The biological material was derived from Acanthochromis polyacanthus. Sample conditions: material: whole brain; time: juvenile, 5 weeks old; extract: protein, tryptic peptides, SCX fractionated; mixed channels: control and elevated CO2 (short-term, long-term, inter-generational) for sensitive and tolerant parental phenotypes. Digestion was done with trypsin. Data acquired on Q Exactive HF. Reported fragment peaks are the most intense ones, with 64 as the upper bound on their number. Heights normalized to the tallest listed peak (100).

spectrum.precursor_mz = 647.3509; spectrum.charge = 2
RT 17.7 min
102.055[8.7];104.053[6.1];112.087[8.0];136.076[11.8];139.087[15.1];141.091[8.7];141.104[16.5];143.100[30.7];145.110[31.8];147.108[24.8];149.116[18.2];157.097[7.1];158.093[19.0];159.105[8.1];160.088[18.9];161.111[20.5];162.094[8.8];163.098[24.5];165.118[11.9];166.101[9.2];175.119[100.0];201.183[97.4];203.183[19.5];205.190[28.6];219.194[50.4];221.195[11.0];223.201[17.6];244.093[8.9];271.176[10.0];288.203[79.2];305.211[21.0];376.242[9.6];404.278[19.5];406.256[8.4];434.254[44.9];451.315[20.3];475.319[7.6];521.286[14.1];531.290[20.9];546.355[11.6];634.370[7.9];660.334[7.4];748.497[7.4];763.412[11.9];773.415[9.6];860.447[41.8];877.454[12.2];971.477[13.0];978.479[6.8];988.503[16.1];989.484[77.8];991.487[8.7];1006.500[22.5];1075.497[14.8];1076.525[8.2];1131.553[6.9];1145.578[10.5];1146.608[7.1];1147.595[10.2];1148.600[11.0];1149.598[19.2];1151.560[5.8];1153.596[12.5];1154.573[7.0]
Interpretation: (itraq8)-ESIENEIR
ID confidence: 99%
Other possibilities: n/a
Elemental formula: C47[13C]7H92N15[15N]O20; Calculated mass: 1292.6879 Da; Matched intensity: 35%; Bond coverage: 7 of 7; Organism: Acanthochromis polyacanthus; Precursor neutral mass: 1292.687 Da; Order not shown by the fragments: none
Peak assignments:
102.055	immonium E
112.087	immonium R-NH3
158.093	y(1)-NH3
175.119	y(1)
271.176	y(2)-NH3
288.203	y(2)
305.211	whole tag
406.256	a(1)
434.254	b(1)
521.286	b(2)
531.290	y(4)
634.370	b(3)
660.334	y(5)
763.412	b(4)
773.415	y(6)
860.447	y(7)
877.454	b(5)
1006.500	b(6)